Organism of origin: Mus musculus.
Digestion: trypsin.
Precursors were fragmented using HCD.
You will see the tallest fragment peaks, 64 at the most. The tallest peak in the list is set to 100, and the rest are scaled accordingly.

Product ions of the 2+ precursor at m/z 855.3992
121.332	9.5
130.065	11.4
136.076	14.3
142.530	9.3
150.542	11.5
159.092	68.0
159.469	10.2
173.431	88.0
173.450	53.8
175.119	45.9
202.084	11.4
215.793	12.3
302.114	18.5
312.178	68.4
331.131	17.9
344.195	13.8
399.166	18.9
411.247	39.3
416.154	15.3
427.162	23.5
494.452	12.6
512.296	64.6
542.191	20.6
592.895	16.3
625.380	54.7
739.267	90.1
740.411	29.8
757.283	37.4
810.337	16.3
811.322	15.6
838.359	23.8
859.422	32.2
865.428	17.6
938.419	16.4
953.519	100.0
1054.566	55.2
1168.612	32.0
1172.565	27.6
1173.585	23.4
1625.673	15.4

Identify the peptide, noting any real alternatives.
[Gln->pyro-Glu]-QEWDNTVNDLTVHR (99%)

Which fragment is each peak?
- 953.519: y(8)
- 739.267: b(6)-H2O
- 312.178: y(2)
- 159.092: imm(W)
- 512.296: y(4)
- 1054.566: y(9)
- 625.380: y(5)
- 175.119: y(1)
- 411.247: y(3)
- 757.283: b(6)
- 1168.612: y(10)
- 740.411: y(6)
- 427.162: b(3)
- 542.191: b(4)
- 399.166: a(3)
- 302.114: int WD
- 416.154: int WDN

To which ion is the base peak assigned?
The annotation at m/z 953.519 is y(8), which stands for the last 8 residues (VNDLTVHR), charge 1+.

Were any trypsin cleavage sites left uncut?
Zero.

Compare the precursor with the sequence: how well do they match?
Error +1.9 ppm vs. calculated m/z 855.3975.